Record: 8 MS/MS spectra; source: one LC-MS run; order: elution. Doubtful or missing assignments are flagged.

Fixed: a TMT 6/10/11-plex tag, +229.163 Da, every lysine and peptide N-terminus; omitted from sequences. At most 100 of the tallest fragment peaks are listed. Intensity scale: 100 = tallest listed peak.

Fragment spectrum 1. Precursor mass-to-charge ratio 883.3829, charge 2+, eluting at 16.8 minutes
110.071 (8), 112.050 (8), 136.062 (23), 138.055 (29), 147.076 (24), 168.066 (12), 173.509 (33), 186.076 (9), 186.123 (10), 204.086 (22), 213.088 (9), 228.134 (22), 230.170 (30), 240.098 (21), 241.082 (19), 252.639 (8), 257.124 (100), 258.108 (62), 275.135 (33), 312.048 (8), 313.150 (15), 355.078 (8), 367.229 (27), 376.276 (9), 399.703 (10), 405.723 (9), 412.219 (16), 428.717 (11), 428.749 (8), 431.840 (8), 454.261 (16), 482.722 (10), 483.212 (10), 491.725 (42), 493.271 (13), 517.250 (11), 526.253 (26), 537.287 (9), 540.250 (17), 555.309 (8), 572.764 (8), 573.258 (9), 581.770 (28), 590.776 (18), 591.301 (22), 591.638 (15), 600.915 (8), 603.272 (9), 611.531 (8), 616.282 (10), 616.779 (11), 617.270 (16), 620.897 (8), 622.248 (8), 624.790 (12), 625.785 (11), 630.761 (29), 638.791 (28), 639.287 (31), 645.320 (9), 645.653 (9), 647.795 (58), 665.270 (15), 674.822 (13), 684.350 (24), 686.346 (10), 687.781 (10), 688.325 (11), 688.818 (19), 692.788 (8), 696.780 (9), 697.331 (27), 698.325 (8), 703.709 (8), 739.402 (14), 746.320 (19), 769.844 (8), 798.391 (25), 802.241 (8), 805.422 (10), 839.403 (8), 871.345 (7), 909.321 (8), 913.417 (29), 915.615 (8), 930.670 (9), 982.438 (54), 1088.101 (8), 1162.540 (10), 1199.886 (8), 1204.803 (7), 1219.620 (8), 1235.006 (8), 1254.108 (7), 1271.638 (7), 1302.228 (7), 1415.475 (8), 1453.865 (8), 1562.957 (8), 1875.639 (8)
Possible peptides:
#1 HSTENDS[+79.9663]PTNVQQ, probability 99%
Bond coverage: 10 of 12 | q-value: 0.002 | Source protein: Protein farnesyltransferase/geranylgeranyltransferase type-1 subunit alpha (FNTA, P49354) | Precursor neutral mass: 1764.751 Da | Order not shown by the fragments: P8-N10
Fragment annotation:
  257.124 y2-H2O
  258.108 y2-NH3
  647.795 b10-H3PO4 2+
  982.438 b7-H3PO4
  491.725 b7-H3PO4 2+
  275.135 y2
  230.170 cleaved tag
  913.417 b6
  630.761 b9-H2O 2+
  367.229 b1
  697.331 b11-H3PO4 2+
  798.391 b5
  684.350 b4
  147.076 y1
  746.320 b11 2+
  590.776 b9-H3PO4 2+
  540.250 b8-H3PO4 2+
  454.261 b2
  412.219 internal-PTNV
  313.150 internal-PTN
  687.781 b10-H2O 2+
  686.346 y6
  696.780 b10 2+
  555.309 b3
  110.071 H immonium

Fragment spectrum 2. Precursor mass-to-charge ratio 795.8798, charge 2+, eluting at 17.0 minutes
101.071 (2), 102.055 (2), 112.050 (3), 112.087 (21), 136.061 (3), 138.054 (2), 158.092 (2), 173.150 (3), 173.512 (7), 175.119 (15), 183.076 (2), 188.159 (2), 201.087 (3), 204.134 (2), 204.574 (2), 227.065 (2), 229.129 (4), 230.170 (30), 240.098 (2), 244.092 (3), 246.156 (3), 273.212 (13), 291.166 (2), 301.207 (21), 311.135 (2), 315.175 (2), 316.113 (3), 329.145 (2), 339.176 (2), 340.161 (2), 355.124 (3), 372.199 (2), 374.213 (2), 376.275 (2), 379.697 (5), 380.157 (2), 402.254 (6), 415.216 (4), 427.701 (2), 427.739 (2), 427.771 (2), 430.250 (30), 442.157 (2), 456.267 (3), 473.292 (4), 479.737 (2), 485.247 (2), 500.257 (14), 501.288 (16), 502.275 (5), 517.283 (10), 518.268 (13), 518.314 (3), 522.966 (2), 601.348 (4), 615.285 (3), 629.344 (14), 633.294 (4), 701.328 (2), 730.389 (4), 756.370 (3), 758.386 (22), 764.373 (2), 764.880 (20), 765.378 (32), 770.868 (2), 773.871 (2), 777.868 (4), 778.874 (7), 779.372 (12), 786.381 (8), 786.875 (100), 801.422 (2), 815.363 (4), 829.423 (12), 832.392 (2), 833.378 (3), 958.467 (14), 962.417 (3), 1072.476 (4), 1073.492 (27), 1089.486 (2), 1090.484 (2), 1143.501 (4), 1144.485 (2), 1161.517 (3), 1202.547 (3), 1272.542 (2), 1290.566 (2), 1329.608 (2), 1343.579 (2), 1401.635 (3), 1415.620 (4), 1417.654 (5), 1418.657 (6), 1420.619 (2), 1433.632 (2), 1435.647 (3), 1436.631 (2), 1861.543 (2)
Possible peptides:
#1 EAAQAIFAS[+79.9663]M[+15.9949]AR, probability 80%
#2 AEAQAIFAS[+79.9663]M[+15.9949]AR, probability 10%
Precursor neutral mass: 1589.745 Da
Fragment annotation (best match):
  786.875 parent-H2O 2+
  430.250 b2
  230.170 cleaved tag
  112.087 R-NH3 immonium
  501.288 b3
  175.119 y1
  629.344 b4
  402.254 a2
  601.348 a4
  229.129 y2-NH3
  1143.501 y10-H2O
  473.292 a3
  1072.476 y9-H2O
  1161.517 y10
  246.156 y2
  962.417 y8
  101.071 Q immonium
  158.092 y1-NH3
  102.055 E immonium
  1090.484 y9
  1144.485 y10-NH3

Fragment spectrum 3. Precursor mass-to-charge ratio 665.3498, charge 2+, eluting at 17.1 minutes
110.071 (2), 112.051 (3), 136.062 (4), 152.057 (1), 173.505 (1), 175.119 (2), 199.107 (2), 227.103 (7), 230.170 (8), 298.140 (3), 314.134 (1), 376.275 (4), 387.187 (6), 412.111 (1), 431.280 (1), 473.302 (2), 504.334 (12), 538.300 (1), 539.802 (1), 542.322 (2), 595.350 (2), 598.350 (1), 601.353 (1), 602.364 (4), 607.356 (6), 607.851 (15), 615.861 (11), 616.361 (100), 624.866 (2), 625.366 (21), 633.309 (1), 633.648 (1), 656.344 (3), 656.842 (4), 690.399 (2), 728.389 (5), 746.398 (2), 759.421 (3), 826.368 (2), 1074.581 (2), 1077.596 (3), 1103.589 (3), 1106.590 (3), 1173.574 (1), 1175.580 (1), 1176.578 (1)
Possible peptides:
#1 SRS[+79.9663]ADGAK, probability 90%
Bond coverage: 4 of 7 | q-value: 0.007 | Source protein: Optineurin (OPTN, Q96CV9) | Precursor neutral mass: 1328.685 Da | Order not shown by the fragments: S1-R2, A4-D5, G6-A7
Fragment annotation:
  616.361 parent-H3PO4 2+
  504.334 y3
  230.170 cleaved tag
  728.389 b5-H3PO4
  376.275 y1
  656.842 parent-NH3 2+
  759.421 y6-H3PO4
  656.344 parent-H2O 2+
  690.399 y5
  542.322 b3-H3PO4
  826.368 b5
  473.302 b2
  601.353 y4-H2O

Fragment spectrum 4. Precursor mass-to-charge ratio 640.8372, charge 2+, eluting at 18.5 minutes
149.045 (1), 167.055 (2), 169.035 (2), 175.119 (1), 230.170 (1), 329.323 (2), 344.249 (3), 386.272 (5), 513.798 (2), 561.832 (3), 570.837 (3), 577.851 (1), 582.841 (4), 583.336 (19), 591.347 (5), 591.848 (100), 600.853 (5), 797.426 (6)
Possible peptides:
#1 RPS[+79.9663]ALSQGR, probability 45%
#2 RPSALS[+79.9663]QGR, probability 45%
Source protein: Platelet glycoprotein Ib alpha chain (GP1BA, P07359) | Precursor neutral mass: 1279.660 Da
Fragment annotation (best match):
  591.848 parent-H3PO4 2+
  797.426 y8-H3PO4
  386.272 b1
  175.119 y1
  230.170 cleaved tag

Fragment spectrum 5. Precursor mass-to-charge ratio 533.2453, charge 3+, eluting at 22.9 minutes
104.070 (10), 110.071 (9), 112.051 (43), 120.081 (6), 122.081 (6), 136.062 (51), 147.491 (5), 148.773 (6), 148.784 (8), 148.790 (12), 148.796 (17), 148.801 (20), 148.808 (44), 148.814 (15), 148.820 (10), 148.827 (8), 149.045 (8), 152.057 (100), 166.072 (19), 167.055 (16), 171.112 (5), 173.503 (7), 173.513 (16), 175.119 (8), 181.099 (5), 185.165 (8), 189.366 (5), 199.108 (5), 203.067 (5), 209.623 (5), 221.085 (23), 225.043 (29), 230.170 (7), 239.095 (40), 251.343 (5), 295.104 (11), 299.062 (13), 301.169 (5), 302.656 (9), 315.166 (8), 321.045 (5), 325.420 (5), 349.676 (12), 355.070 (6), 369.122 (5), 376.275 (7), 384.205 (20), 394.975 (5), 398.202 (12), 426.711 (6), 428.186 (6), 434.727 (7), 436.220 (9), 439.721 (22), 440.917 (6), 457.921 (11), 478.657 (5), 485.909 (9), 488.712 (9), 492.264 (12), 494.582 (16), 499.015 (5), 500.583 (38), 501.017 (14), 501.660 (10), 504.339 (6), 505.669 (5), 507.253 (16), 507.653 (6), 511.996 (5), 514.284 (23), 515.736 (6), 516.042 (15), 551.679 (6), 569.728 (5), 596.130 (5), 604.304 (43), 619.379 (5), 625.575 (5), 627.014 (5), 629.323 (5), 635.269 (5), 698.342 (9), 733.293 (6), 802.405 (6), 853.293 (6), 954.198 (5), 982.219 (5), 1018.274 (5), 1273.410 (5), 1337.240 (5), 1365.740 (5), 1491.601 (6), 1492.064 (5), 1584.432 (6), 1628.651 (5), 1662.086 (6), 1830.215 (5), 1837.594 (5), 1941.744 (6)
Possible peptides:
#1 FDHS[+79.9663]PTPSASSR, probability 99%
Bond coverage: 6 of 11 | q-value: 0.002 | Source protein: Circadian locomoter output cycles protein kaput (CLOCK, O15516) | Precursor neutral mass: 1596.714 Da | Order not shown by the fragments: F1-D2, P5-T6, S8-S11
Fragment annotation:
  604.304 y6
  500.583 parent-H3PO4 3+
  507.253 y5
  492.264 b2
  349.676 b4-H3PO4 2+
  398.202 b5-H3PO4 2+
  302.656 y6 2+
  110.071 H immonium
  698.342 b4-H3PO4
  488.712 b6-H2O 2+
  436.220 y9-H3PO4 2+
  175.119 y1
  315.166 b3 2+
  230.170 cleaved tag
  802.405 y8
  120.081 F immonium
  629.323 b3

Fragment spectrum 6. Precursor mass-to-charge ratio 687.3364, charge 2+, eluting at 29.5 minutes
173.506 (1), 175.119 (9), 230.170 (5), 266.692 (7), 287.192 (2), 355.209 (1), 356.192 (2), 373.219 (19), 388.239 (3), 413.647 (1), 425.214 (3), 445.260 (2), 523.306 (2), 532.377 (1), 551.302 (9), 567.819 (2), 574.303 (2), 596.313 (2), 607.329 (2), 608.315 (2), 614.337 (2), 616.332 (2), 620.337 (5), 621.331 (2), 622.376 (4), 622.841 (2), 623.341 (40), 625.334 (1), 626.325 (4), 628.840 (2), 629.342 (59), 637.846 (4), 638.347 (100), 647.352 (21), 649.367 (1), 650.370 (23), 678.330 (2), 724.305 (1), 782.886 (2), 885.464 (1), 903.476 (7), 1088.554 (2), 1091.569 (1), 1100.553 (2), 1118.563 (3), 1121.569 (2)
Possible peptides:
#1 GTYVPSS[+79.9663]PTR, probability 90%
#2 GTYVPS[+79.9663]SPTR, probability 5%
Bond coverage: 6 of 9 | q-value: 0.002 | Source protein: WD repeat domain phosphoinositide-interacting protein 2 (WIPI2, Q9Y4P8) | Precursor neutral mass: 1372.658 Da | Order not shown by the fragments: P5-S7, P8-T9
Fragment annotation (best match):
  638.347 parent-H3PO4 2+
  650.370 b4
  373.219 y3
  175.119 y1
  551.302 b3
  903.476 b7-H3PO4
  230.170 cleaved tag
  622.376 a4
  626.325 y6-H3PO4
  388.239 b2
  287.192 b1
  678.330 parent-H2O 2+
  523.306 a3
  356.192 y3-NH3
  724.305 y6
  355.209 y3-H2O

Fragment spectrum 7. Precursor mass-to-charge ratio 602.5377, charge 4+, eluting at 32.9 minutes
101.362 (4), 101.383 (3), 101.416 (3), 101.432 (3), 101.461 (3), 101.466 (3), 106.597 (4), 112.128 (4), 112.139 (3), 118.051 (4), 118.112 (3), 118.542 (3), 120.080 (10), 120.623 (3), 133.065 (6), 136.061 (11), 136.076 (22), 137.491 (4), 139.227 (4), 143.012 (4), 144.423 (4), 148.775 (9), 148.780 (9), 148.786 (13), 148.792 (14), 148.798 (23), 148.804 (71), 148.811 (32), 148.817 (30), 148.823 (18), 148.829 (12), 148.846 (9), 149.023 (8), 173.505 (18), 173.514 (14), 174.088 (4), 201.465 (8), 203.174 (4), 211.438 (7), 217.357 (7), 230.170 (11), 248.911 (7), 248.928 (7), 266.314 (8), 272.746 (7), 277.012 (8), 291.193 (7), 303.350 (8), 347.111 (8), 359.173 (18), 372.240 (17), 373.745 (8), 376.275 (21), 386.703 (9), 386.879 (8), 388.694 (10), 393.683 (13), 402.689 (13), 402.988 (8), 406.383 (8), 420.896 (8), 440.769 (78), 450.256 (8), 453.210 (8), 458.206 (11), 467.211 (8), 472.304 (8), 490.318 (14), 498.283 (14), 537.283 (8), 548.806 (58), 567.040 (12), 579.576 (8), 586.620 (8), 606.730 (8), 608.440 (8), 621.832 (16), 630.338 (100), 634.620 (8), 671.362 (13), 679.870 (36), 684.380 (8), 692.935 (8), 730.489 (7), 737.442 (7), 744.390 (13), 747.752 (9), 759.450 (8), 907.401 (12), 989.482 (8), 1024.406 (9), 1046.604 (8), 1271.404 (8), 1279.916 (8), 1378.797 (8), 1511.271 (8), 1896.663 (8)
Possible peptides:
#1 GYTS[+79.9663]DSEVYTDHGRPGK, probability 45%
#2 GYTSDS[+79.9663]EVYTDHGRPGK, probability 20%
#3 GYT[+79.9663]SDSEVYTDHGRPGK, probability 20%
#4 GY[+79.9663]TSDSEVYTDHGRPGK, probability 10%
Source protein: Golgi-specific brefeldin A-resistance guanine nucleotide exchange factor 1 (GBF1, Q92538) | Precursor neutral mass: 2406.122 Da
Fragment annotation (best match):
  630.338 y9 2+
  440.769 y6 2+
  548.806 y8 2+
  679.870 y10 2+
  136.076 Y immonium
  376.275 y1
  372.240 y5 2+
  621.832 y9-NH3 2+
  498.283 y7 2+
  744.390 y11 2+
  671.362 y10-NH3 2+
  230.170 cleaved tag
  450.256 b2

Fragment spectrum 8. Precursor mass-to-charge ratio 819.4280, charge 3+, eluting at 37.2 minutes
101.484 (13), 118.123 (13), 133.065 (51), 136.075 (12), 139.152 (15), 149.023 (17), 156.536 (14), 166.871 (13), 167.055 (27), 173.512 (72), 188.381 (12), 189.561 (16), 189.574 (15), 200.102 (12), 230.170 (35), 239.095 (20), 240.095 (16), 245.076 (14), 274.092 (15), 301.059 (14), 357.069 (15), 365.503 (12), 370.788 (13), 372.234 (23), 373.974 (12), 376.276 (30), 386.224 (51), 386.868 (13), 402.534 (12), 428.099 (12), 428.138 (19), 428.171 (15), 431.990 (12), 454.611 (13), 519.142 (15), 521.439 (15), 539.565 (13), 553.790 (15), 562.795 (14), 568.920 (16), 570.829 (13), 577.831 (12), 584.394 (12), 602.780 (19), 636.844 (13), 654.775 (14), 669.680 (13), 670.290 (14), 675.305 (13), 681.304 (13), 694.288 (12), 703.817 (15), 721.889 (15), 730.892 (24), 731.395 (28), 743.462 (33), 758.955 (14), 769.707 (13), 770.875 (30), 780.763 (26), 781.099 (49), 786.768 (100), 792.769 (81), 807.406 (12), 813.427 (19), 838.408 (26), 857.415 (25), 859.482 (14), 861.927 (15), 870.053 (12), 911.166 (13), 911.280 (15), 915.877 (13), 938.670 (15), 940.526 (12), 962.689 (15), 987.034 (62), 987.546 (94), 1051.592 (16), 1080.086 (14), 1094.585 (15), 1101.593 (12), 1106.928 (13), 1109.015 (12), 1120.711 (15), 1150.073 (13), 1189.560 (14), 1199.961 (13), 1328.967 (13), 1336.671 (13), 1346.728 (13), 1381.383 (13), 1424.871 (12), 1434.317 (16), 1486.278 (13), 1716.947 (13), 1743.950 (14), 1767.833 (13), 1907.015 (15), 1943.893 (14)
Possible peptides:
#1 SS[+79.9663]PSARPPDVPGQQPQAAK, probability 80%
#2 S[+79.9663]SPSARPPDVPGQQPQAAK, probability 5%
#3 something else, probability 15%
Source protein: E3 ubiquitin-protein ligase ZFP91 (ZFP91, Q96JP5) | Precursor neutral mass: 2455.262 Da
Fragment annotation (best match):
  786.768 parent-H3PO4 3+
  987.034 y17 2+
  386.224 b2-H3PO4
  230.170 cleaved tag
  743.462 y5
  376.276 y1
  857.415 b14 2+
  372.234 y5 2+
  813.427 parent-H2O 3+
  602.780 b9 2+
  553.790 b9-H3PO4 2+
  859.482 y14 2+

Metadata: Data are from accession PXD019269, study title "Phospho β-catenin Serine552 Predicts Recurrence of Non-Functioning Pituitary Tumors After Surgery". Sample organism: Homo sapiens. Experimental condition: material: pituitary tumour tissue; clinical group: non-functioning pituitary tumour; extract: TiO2 phosphopeptide enrichment; tmt channels: non-invasive/non-recurrent (126), invasive (127, 129), recurrent (130); fraction: bRPLC fraction 10. The protease here was trypsin. Precursors were fragmented using HCD; instrument: LTQ Orbitrap.